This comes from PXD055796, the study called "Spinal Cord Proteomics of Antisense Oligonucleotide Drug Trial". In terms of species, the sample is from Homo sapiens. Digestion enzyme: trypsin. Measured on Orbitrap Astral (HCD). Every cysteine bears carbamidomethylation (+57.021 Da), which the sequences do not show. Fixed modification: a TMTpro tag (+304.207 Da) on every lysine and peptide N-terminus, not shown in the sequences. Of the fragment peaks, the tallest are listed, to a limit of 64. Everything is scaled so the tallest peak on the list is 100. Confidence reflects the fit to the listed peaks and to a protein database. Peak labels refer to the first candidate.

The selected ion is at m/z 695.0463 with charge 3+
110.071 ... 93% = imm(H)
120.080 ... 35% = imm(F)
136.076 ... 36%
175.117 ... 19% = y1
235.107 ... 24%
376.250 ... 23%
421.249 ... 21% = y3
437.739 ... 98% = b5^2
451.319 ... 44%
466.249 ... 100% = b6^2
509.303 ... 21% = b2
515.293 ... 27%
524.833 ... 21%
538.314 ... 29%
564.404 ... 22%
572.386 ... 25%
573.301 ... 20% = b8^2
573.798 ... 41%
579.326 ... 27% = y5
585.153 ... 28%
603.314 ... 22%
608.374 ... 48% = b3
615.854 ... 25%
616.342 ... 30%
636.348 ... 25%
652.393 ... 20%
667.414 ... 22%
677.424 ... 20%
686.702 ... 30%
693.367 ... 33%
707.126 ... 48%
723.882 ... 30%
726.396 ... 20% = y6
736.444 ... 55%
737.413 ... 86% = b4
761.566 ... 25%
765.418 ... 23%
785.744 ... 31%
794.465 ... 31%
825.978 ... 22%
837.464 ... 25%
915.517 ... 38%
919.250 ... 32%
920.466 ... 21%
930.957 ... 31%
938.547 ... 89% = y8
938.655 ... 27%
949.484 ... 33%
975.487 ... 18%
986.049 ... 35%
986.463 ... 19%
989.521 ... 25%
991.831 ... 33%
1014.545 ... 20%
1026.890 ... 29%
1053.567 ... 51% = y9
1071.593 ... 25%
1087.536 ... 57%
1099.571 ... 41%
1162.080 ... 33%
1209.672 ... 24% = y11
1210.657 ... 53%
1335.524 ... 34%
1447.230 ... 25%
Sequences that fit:
1. FGVEHGVDIVFASFVR - 0.99
Theoretical neutral mass: 2082.1223 Da | Mass error: -2.5 ppm | Matched intensity: 34% | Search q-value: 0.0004 | Source protein: Pyruvate kinase PKLR (PKLR, P30613) | Protein's organism: Homo sapiens | Neutral mass: 2082.117 Da